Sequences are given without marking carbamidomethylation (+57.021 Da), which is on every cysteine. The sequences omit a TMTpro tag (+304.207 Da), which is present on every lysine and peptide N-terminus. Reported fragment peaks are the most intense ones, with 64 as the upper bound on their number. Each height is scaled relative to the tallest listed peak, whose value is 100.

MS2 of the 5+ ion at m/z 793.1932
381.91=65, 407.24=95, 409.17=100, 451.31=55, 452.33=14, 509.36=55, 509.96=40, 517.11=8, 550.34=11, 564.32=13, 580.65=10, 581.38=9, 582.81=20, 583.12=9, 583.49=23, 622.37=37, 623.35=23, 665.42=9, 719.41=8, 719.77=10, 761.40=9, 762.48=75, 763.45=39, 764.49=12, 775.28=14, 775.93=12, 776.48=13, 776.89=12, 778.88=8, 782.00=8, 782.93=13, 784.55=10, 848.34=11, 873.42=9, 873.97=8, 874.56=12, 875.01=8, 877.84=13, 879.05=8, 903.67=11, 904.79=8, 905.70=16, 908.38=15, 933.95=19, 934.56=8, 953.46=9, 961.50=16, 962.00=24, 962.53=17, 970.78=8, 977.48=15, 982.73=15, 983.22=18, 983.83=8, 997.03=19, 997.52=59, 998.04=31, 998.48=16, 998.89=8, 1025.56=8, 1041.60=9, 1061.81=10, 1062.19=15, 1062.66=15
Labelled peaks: 451.31 = y1 +K; 550.34 = y2 +V; 665.42 = y3 +D; 762.48 = y4 +P; 381.91 = y4++; 509.36 = y7++ +PSA; 622.37 = b3 +IGF; 848.34 = b5 +PE; 997.03 = b15++; 452.33 = y1 isotope; 763.45 = y4 isotope
Proposed sequence: IGFPETTEEELEEIASENSDCIFPSAPDVK (fairly confident, 90%)
Mods: only the fixed ones | Chemical formula: C161[13C]14H271N35[15N]4O62S | Mass error: -0.7 ppm | Matched intensity: 30% | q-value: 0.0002 | Protein's organism: Homo sapiens | Measured neutral mass: 3960.930 Da | Stretches of unproven order: I1-F3, P4-E5, T6-A15, S16-F23, P24-A26

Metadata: Origin (species): Homo sapiens. Recorded for this sample: material: cultured cells; mixed conditions: mesothelioma patient-derived cell lines 7T, 8T, 13T and healthy primary control cells. The proteins underwent trypsin digestion. The mass spectrometer used was Orbitrap Fusion Lumos, with CID as the fragmentation method. Fragment tolerance: 0.5 m/z.